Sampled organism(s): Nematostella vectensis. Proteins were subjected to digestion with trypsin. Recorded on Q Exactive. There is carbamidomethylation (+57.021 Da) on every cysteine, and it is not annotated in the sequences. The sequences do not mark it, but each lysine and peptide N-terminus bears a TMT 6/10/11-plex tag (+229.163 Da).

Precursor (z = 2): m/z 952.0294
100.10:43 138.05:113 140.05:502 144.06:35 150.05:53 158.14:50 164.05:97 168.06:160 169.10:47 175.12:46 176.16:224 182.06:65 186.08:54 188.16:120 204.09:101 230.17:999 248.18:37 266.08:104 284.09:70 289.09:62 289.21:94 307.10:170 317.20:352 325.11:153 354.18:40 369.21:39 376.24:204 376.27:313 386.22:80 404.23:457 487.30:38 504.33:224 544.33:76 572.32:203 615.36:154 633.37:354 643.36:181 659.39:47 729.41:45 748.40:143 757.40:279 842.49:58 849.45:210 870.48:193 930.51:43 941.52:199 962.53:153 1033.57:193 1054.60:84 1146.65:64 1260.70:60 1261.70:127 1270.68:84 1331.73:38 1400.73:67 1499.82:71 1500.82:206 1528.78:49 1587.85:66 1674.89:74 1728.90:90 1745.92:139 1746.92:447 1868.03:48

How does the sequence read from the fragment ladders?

The precursor at m/z 952.0294, charge 2+, has a neutral mass of 1902.044 Da.

y ladder (C-terminus first), start = water + proton (19.018):
y1 376.27: +357.25 = K(+229.16)
y2 504.33: +128.06 = Q
y3 633.37: +129.04 = E
y4 748.40: +115.03 = D
y5 849.45: +101.05 = T
y6 962.53: +113.08 = L/I
y7 1033.57: +71.04 = A
y8 1146.65: +113.08 = L/I
y9 1260.70: +114.05 = N
y10 1331.73: +71.03 = A
y12 1499.82: +168.09 = maybe A + P; order not shown
What remains between the final y ion and the whole peptide (MH+)? 403.23 = tentatively S + S, after taking off the terminal +229.16

b series | from N-terminus | start H+ (1.007):
b1 317.20: +316.19 = S with the terminal +229.16
b2 404.23: +87.03 = S
b4 572.32: +168.09 = maybe A + P; order not shown
b5 643.36: +71.04 = A
b6 757.40: +114.04 = N
b7 870.48: +113.08 = L/I
b8 941.52: +71.04 = A
b9 1054.60: +113.08 = L/I
b11 1270.68: +216.08 = maybe D + T, or E + S; order not shown
The whole peptide (MH+ - H2O) lies 614.36 above the last b ion, matching an unread stretch

Sequence with mass gaps: SS<168.09>ANLALTDEQK. L is written for L/I.

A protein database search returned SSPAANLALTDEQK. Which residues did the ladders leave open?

The gap of 168.09 is PA, calculated 168.090.
The whole peptide comes to 1902.046 Da, against 1902.044 measured.

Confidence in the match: very high
Ions assigned:
cleaved tag	230.17
b(2)+	404.23
y(3)+	633.37
b(1)+	317.20
y(1)+	376.27
b(6)+	757.40
y(2)+	504.33
y(5)+	849.45
a(2)+	376.24
b(4)+	572.32
b(8)+	941.52
b(7)+	870.48
y(7)+	1033.57
b(5)+	643.36
y(3)-H2O+	615.36
y(6)+	962.53
y(4)+	748.40
a(1)+	289.21
b(11)+	1270.68
b(9)+	1054.60
b(2)-H2O+	386.22
a(4)+	544.33
y(12)+	1499.82
y(8)+	1146.65
y(9)+	1260.70
a(7)+	842.49
internal PA	169.10
a(6)+	729.41
internal PAAN	354.18
y(2)-NH3+	487.30
y(10)+	1331.73